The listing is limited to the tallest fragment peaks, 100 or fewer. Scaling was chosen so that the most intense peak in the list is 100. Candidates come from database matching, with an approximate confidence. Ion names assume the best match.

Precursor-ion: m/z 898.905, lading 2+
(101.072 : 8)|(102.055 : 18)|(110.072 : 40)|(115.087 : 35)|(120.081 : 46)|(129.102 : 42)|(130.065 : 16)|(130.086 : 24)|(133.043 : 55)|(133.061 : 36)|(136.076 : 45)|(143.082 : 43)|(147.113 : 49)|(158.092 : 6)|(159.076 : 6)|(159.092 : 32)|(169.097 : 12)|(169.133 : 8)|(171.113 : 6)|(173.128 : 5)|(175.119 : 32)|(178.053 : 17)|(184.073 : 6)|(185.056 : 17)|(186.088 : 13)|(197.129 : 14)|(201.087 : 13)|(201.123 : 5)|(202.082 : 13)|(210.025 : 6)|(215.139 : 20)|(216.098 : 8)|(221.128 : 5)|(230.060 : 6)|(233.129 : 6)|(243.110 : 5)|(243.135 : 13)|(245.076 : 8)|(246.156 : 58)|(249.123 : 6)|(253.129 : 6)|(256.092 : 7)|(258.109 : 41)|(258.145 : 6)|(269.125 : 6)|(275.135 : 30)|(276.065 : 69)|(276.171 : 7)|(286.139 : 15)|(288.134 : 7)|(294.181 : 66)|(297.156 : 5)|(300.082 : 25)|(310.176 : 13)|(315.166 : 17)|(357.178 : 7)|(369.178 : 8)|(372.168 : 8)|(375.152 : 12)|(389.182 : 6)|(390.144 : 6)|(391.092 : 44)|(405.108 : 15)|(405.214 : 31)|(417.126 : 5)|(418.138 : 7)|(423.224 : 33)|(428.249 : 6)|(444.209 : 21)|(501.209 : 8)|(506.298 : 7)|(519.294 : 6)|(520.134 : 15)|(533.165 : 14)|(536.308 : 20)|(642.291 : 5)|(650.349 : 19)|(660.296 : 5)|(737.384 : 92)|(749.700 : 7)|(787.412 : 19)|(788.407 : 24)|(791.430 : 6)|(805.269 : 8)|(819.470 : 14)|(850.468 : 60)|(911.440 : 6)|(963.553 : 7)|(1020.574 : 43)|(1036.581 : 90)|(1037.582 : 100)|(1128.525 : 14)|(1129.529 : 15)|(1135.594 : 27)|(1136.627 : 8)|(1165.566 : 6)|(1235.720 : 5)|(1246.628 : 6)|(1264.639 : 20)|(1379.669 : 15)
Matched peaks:
102.06  E immonium
115.09  a2
120.08  F immonium
129.10  y1-H2O
130.09  y1-NH3
133.04  C(cam) immonium
143.08  b2
147.11  y1
258.11  b3
276.17  y2-H2O
286.14  internal DGL
294.18  y2
297.16  internal ISN-H2O
315.17  internal ISN
357.18  internal NLE
390.14  a4
391.09  internal DC[Carbamidomethyl]D
405.11  internal C[Carbamidomethyl]DE
405.21  y3-H2O
417.13  internal DEDG
418.14  b4
423.22  y3
428.25  internal LISN
444.21  internal SNLE
520.13  internal DC[Carbamidomethyl]DE
533.17  b5
536.31  y4
650.35  y5
737.38  y6
850.47  y7
963.55  y8
1020.57  y9
1135.59  y10
1246.63  y11-H2O
1264.64  y11
1379.67  y12
Sequences that fit:
1) AADC[Carbamidomethyl]DEDGLISNLEFK [99%]
PTMs: carbamidomethylation on C4
Formula: C75H117N19O30S
Calculated monoisotopic mass: 1795.7934 Da
Share of listed intensity explained: 48%
Bonds covered: 14 of 15
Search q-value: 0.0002
Measured neutral mass: 1795.795 Da
Order not shown by the fragments: none

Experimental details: The sample under study is from Macrostomum lignano. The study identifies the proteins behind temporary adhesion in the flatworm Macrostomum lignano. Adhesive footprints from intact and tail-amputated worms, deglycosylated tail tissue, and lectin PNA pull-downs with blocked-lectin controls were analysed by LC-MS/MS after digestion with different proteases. Experimental condition: strain: DV1; material: tail tissue; extract: deglycosylated. Protein cleavage by trypsin. Instrument = Q Exactive; fragmentation = HCD.